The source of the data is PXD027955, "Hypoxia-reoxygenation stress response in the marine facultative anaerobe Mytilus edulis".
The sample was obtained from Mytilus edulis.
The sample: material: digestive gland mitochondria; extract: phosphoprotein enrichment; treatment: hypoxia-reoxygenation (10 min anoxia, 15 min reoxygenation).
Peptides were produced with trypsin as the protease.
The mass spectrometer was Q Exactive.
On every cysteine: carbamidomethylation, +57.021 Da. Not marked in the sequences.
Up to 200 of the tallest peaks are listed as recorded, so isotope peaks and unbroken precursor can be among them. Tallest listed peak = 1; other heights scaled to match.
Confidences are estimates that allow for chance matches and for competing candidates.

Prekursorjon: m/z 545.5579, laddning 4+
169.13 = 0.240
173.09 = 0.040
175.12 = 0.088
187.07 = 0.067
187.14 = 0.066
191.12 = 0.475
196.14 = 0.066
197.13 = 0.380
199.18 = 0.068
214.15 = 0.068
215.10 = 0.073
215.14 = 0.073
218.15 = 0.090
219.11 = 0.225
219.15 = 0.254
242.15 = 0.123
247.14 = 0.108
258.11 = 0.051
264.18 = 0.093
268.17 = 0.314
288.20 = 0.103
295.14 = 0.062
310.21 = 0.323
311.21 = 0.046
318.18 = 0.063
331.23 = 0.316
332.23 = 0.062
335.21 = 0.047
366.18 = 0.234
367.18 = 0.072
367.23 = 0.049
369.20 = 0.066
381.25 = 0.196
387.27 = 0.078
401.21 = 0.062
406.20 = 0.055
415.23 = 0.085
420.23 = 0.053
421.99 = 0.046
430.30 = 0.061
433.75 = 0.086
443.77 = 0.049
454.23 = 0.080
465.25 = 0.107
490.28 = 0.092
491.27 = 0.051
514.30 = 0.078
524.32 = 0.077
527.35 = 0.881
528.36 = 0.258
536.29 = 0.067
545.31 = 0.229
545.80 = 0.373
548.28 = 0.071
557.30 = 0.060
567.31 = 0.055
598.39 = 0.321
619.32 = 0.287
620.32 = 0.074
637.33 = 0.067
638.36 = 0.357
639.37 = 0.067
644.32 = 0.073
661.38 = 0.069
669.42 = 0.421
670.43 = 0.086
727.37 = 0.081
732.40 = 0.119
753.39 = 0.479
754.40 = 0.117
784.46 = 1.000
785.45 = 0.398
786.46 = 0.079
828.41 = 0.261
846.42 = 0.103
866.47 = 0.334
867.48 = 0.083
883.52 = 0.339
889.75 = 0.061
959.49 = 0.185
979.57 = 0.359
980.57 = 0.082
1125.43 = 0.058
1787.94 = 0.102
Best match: DGTKIETTLLQIIDNHVIR, probability 99%
Calculated monoisotopic mass: 2178.2008 Da
Matched intensity: 23%
Marked peaks: {"175.12": "y1", "288.20": "y2", "387.27": "y3", "433.75": "y7++", "490.28": "y8++", "524.32": "y4", "638.36": "y5", "639.37": "y5 M+1", "644.32": "b6", "727.37": "b7-H2O", "753.39": "y6", "754.40": "y6 M+1", "828.41": "b8-H2O", "846.42": "b8", "866.47": "y7", "867.48": "y7 M+1", "959.49": "b9", "979.57": "y8", "980.57": "y8 M+1"}
Probable second peptide in the scan: AFFVATLVDAAPVLAK, charge 3, m/z 544.98; its peaks: y2 218.15, b2 219.11, y3 331.23, b3 366.18, y4 430.30, b4 465.25, y5 527.35, b5 536.29, y6 598.39, b6 637.33, y7 669.42, y8 784.46, y9 883.52